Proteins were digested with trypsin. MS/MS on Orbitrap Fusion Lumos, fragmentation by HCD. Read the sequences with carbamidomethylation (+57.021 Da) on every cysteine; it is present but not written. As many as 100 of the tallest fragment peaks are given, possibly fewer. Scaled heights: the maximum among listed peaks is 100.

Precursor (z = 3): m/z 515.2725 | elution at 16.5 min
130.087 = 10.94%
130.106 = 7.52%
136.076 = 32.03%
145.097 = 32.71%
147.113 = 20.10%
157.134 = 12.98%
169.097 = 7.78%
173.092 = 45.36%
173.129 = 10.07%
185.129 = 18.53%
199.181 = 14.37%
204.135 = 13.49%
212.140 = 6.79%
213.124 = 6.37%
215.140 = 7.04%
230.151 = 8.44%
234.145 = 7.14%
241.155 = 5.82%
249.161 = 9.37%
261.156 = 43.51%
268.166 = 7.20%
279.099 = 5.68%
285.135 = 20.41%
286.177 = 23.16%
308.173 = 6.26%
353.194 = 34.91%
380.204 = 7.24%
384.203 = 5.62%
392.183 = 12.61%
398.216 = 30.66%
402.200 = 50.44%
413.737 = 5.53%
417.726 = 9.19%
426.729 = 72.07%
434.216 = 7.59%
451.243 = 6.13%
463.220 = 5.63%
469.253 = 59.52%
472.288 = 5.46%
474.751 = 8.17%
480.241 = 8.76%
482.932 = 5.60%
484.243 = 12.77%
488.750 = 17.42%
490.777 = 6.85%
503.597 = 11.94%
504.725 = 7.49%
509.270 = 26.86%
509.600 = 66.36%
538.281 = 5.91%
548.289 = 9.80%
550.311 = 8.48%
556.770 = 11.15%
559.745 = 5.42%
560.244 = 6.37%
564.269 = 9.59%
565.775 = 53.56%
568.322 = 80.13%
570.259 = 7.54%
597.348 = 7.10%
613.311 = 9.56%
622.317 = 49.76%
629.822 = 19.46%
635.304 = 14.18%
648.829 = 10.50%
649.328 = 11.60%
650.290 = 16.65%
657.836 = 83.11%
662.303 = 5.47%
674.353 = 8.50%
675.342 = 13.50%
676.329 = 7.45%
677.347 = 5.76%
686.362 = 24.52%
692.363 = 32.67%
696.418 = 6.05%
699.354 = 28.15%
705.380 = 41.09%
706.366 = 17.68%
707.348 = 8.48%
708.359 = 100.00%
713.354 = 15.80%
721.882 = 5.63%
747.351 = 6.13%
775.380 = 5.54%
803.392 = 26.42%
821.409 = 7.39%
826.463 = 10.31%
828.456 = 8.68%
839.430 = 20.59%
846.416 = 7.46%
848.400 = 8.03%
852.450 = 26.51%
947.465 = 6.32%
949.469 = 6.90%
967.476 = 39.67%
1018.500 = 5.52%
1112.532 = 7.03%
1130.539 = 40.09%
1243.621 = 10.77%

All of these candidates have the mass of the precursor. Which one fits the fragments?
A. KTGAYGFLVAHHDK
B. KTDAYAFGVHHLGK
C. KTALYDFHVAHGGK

Option C, KTALYDFHVAHGGK.

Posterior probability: 99%
Assigned peaks:
130.087	y1-NH3
136.076	imm(Y)
145.097	int TA-CO
147.113	y1
157.134	int AL-CO
173.092	int TA
185.129	int AL
204.135	y2
212.140	b2-H2O
213.124	b2-NH3
230.151	b2
261.156	y3
268.166	int TAL-H2O
279.099	int YD
285.135	int FH
286.177	int TAL
308.173	int HVA
353.194	y7²⁺
380.204	y4-H2O
384.203	int FHV
392.183	int LYD
398.216	y4
426.729	y8²⁺
463.220	int ALYD
469.253	y5
484.243	y9²⁺
488.750	b8²⁺
509.270	prec-H2O³⁺
509.600	prec-NH3³⁺
538.281	b9²⁺
556.770	y10-H2O²⁺
565.775	y10²⁺
568.322	y6
613.311	y11-H2O²⁺
622.317	y11²⁺
648.829	y12-H2O²⁺
649.328	y12-NH3²⁺
657.836	y12²⁺
674.353	b6-H2O
675.342	b6-NH3
692.363	b6
699.354	b13²⁺
705.380	y7
708.359	y13²⁺
839.430	b7
852.450	y8
949.469	y9-H2O
967.476	y9
1112.532	y10-H2O
1130.539	y10
1243.621	y11